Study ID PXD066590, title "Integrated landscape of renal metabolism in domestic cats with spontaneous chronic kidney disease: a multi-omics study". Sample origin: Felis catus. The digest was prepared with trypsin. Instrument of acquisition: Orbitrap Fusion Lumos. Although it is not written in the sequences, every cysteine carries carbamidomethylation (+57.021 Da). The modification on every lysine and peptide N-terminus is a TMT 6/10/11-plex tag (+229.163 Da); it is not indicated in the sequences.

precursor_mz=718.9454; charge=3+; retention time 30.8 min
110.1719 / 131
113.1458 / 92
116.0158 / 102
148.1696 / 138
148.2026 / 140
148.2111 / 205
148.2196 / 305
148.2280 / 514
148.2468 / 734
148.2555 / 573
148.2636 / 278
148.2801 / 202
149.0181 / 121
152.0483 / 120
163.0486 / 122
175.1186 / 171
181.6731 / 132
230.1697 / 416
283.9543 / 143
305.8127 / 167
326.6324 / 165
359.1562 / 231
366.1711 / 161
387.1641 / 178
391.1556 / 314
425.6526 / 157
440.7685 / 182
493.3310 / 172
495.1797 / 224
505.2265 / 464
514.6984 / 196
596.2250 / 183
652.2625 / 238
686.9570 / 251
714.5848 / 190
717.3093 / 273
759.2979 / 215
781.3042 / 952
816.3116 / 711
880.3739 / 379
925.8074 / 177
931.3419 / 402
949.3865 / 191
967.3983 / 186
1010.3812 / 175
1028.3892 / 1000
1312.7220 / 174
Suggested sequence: CDM(ox)EVSCPDGYTCCR
Certainty: 0.99
Close rivals: -
Elemental formula: C80[13C]4H132N23[15N]O32S5; Calculated monoisotopic mass: 2153.8148 Da; Error: -0.2 ppm; Intensity explained: 48%; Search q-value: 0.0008; Protein's organism: Felis catus; Observed mass: 2153.814 Da; Order not shown by the fragments: C1-D2, G10-Y11
Fragment matches: 1028.3892 -> y8; 781.3042 -> b4; 816.3116 -> y6; 505.2265 -> b2; 230.1697 -> tag ion; 931.3419 -> y7; 880.3739 -> b5; 717.3093 -> b4-CH4SO; 652.2625 -> b3; 495.1797 -> y3; 514.6984 -> y8²⁺; 949.3865 -> b6-H2O; 967.3983 -> b6; 596.2250 -> y4; 1010.3812 -> y8-H2O; 175.1186 -> y1